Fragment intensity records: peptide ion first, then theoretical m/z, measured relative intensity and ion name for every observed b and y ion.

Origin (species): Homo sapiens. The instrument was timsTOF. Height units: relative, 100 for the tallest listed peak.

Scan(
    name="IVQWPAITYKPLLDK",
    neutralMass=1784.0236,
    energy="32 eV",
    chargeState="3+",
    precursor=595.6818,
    masses=[341.218, 375.224, 489.287, 545.829, 581.348, 585.361, 629.874, 713.456, 722.914, 786.943, 876.519, 909.519, 977.567, 1090.651, 1161.688, 1258.741],
    heights=[51, 44, 50, 56, 75, 51, 59, 41, 100, 55, 30, 29, 18, 6, 26, 14],
    ann=["b3", "y3", "y8^2", "y9^2", "y10^2", "y5", "y11^2", "y6", "y12^2", "y13^2", "y7", "b8", "y8", "y9", "y10", "y11"]
)

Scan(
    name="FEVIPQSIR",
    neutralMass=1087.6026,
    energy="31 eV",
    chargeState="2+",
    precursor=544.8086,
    masses=[277.118, 375.235, 376.187, 503.294, 600.346, 713.430, 812.499, 941.541],
    heights=[13, 17, 41, 6, 100, 50, 60, 14],
    ann=["b2", "y3", "b3", "y4", "y5", "y6", "y7", "y8"]
)

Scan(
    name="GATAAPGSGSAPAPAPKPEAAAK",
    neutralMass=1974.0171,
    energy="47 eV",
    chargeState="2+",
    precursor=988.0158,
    masses=[372.188, 586.320, 670.315, 757.348, 811.467, 828.385, 979.557, 1147.647, 1164.564, 1218.684],
    heights=[64, 93, 57, 93, 55, 47, 100, 61, 61, 57],
    ann=["b5", "y6", "b9", "b10", "y8", "b11", "y10", "y12", "b15", "y13"]
)

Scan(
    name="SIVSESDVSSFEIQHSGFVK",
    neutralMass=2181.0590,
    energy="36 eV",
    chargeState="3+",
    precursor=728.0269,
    masses=[246.181, 300.192, 387.224, 393.250, 450.271, 516.266, 537.303, 639.828, 674.362, 683.344, 718.325, 732.878, 790.391, 802.421, 823.389, 833.907, 898.429, 915.505, 941.945, 991.458, 991.479, 1044.547, 1191.616, 1278.648, 1365.680, 1464.748],
    heights=[50, 34, 93, 34, 46, 26, 59, 69, 45, 99, 80, 100, 61, 50, 42, 63, 36, 27, 78, 18, 60, 7, 54, 34, 21, 31],
    ann=["y2", "b3", "b4", "y3", "y4", "b5", "y5", "y11^2", "y6", "y12^2", "b7", "y13^2", "y14^2", "y7", "b15^2", "y15^2", "y16^2", "y8", "y17^2", "b10", "y18^2", "y9", "y10", "y11", "y12", "y13"]
)